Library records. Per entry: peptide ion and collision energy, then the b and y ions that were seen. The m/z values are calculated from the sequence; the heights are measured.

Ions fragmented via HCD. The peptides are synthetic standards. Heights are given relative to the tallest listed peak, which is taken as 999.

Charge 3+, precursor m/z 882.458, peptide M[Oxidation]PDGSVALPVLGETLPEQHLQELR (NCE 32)
<pre>
175.119;105 y1+
245.095;84 b2+
288.203;126 y2+
360.122;39 b3+
398.227;20 y6++
417.144;37 b4+
417.246;42 y3+
462.257;23 y7++
504.176;55 b5+
526.778;13 y8++
545.304;117 y4+
575.304;381 y9++
603.244;44 b6+
631.846;56 y10++
658.388;102 y5+
674.281;140 b7+
746.891;14 y12++
775.402;56 y13++
787.365;287 b8+
795.447;120 y6+
831.944;89 y14++
881.478;25 y15++
884.418;8 b9+
923.506;97 y7+
930.005;248 y16++
983.487;138 b10+
986.547;54 y17++
1022.065;32 y18++
1052.548;51 y8+
1071.599;16 y19++
1096.571;26 b11+
1143.626;6 y21++
1149.601;999 y9+
1153.592;15 b12+
1201.140;13 y22++
1236.128;7 b23++
1249.666;8 y23++
1262.685;97 y10+
1282.635;8 b13+
1363.733;100 y11+
1383.682;8 b14+
1492.775;27 y12+
1549.797;125 y13+
1662.881;43 y14+
1761.949;7 y15+
1859.002;35 y16+
</pre>

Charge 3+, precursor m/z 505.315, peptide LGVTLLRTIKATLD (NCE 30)
<pre>
134.045;32 y1+
171.113;120 b2+
247.129;59 y2+
270.181;15 b3+
348.177;21 y3+
371.229;22 b4+
419.214;22 y4+
459.274;10 y8++
484.313;15 b5+
484.319;15 b9++
515.816;35 y9++
547.309;25 y5+
572.358;110 y10++
583.885;12 b11++
597.397;9 b6+
622.882;451 y11++
672.417;287 y12++
700.927;999 y13++
761.440;8 y7+
854.546;75 b8+
917.541;8 y8+
967.630;8 b9+
1030.625;9 y9+
1244.757;9 y11+
</pre>

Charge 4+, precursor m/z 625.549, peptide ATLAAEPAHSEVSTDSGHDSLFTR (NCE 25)
<pre>
173.092;130 b2+
286.176;30 b3+
357.213;65 b4+
510.249;27 y9++
592.271;74 y16+++
626.282;37 b19+++
648.301;395 y18+++
691.315;130 y19+++
714.994;670 y20+++
738.673;999 y21+++
776.368;715 y22+++
819.374;37 y15++
887.903;34 y16++
971.948;135 y18++
</pre>

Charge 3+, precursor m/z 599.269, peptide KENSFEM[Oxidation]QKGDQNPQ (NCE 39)
<pre>
147.076;139 y1+
244.129;999 y2+
258.145;160 b2+
368.169;21 b6++
372.188;163 b3+
441.687;36 b7++
459.220;202 b4+
598.274;109 b10++
606.288;264 b5+
655.788;345 b11++
719.817;149 b12++
735.331;353 b6+
776.838;205 b13++
882.366;135 b7+
1010.425;204 b8+
1138.520;47 b9+
</pre>

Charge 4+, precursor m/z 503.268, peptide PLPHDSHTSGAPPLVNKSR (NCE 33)
<pre>
175.119;62 y1+
211.144;118 b2+
252.648;63 y4++
262.151;80 y2+
302.182;58 y5++
308.197;62 b3+
367.509;44 b11+++
390.246;102 y3+
399.860;13 b12+++
407.251;134 y7++
432.211;11 b13+++
443.214;28 b8++
455.777;999 y8++
486.730;17 b9++
491.296;37 y9++
502.928;47 b15+++
504.289;549 y4+
515.241;69 b10++
519.806;39 y10++
550.760;597 b11++
560.283;17 b5+
563.322;106 y11++
599.286;140 b12++
603.357;362 y5+
647.812;28 b13++
704.354;53 b14++
716.441;104 y6+
813.494;325 y7+
910.547;130 y8+
1038.605;16 y10+
1100.512;46 b11+
</pre>

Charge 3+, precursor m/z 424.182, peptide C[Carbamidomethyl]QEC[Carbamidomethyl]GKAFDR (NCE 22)
<pre>
175.119;134 y1+
219.111;15 y3++
254.629;40 y4++
289.096;191 b2+
290.146;51 y2+
318.677;36 y5++
347.188;182 y6++
417.665;52 b7++
427.203;429 y7++
437.214;188 y3+
491.724;999 y8++
508.251;362 y4+
548.713;102 b9++
555.753;219 y9++
578.170;21 b4+
635.191;42 b5+
636.346;16 y5+
693.368;29 y6+
763.286;15 b6+
853.398;7 y7+
</pre>

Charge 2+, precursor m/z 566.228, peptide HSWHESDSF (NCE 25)
<pre>
166.086;364 y1+
225.098;109 b2+
253.118;294 y2+
382.659;160 b6++
440.173;710 b7++
455.177;67 y4+
483.689;999 b8++
584.220;84 y5+
677.279;175 b5+
721.279;84 y6+
879.338;204 b7+
907.358;96 y7+
966.370;150 b8+
994.390;174 y8+
</pre>

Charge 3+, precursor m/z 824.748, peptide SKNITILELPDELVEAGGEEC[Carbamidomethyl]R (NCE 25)
<pre>
175.119;96 y1+
335.150;77 y2+
354.142;37 y6++
443.261;42 b4+
464.192;67 y3+
503.717;49 y9++
593.235;71 y4+
650.256;334 y5+
657.393;170 b6+
677.367;195 b12++
707.278;999 y6+
730.820;284 y13++
733.909;135 b13++
783.443;141 b14++
787.362;138 y14++
847.964;77 b15++
899.520;177 b8+
907.357;873 y8+
1006.426;313 y9+
1012.604;281 b9+
1353.726;129 b12+
1466.810;93 b13+
</pre>

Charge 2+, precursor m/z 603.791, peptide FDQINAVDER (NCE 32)
<pre>
175.119;107 y1+
263.103;195 b2+
304.162;517 y2+
352.172;7 y6++
391.161;411 b3+
419.188;190 y3+
472.743;6 y8++
504.245;37 b4+
518.257;203 y4+
589.294;261 y5+
618.288;10 b5+
689.325;24 b6+
703.337;999 y6+
816.421;509 y7+
944.480;167 y8+
1059.506;127 y9+
</pre>